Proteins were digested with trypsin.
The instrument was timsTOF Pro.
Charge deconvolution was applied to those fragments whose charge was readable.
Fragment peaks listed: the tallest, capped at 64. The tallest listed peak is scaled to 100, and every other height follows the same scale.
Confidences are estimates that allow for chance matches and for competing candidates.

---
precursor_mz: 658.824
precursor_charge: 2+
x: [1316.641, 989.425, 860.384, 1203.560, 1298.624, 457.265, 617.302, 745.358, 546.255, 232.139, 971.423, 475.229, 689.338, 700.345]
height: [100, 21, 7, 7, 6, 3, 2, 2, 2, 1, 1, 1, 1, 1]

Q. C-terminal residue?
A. Residue: arginine (R).

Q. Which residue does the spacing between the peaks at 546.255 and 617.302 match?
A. The gap is 71.047, which matches alanine (A), residue mass 71.037.

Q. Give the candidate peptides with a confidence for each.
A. IK[hydroxyisobutyryl]EDGAAAQDGR, probability 90%

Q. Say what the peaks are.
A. y2 = 232.139, y4 = 475.229, y5 = 546.255, y6 = 617.302, y8 = 745.358, y9 = 860.384, y10 = 989.425, y11 = 1203.560, b3 = 457.265, b6 = 700.345, y10-H2O = 971.423, prec = 1316.641

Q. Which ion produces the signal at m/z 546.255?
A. That peak, m/z 546.255, is y5: the last 5 residues (AQDGR), charge 1+.